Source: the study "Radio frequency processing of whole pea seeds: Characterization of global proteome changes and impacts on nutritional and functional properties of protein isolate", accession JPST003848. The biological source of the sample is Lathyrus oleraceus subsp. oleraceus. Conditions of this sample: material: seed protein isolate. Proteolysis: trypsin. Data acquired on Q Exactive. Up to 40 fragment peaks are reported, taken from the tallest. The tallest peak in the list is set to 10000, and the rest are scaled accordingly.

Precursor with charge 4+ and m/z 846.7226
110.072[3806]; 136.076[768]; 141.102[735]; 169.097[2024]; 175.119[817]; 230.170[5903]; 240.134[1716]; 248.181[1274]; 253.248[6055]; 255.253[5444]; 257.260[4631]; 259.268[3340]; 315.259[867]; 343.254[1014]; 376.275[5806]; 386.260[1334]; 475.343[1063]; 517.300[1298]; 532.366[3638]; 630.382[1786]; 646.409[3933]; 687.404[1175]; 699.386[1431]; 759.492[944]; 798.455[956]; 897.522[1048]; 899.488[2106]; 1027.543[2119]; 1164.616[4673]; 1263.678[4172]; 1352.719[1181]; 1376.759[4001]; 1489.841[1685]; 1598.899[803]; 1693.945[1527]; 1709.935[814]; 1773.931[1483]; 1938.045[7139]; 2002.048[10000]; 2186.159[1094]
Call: [TMT6plex]-GVMLGPDQHVILHM[Oxidation]LDIAPAAEALNGVK[TMT6plex] (prob. 0.99)
Modifications: a TMT 6/10/11-plex tag on the N-terminus, oxidation on M14 and a TMT 6/10/11-plex tag on K28; Calculated monoisotopic mass: 3382.8511 Da; Mass error: +3.0 ppm; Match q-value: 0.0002; Protein match: Malate dehydrogenase (KIW84_063608, A0A9D5A7Y5); Protein positions: 28-55; Taxon: Pisum sativum; Precursor neutral mass: 3382.861 Da; Order not fixed by the main ion series: G1-V2, P6-D7, H9-V10, H13-M14, L15-D16, I17-A18, P19-A23
Ions assigned: 2002.048 = b16, 1938.045 = b16-CH4SO, 230.170 = whole tag, 376.275 = y1, 1263.678 = b10, 1376.759 = b11, 646.409 = y4, 110.072 = imm. H, 532.366 = y3, 1027.543 = b8, 899.488 = b7, 169.097 = int. AP, 630.382 = b4, 240.134 = int. APA, 1489.841 = b12, 1773.931 = b14, 386.260 = b2, 517.300 = b3, 687.404 = b5, 2186.159 = b18, 475.343 = y2, 759.492 = y5, 1709.935 = b14-CH4SO, 141.102 = int. AP-CO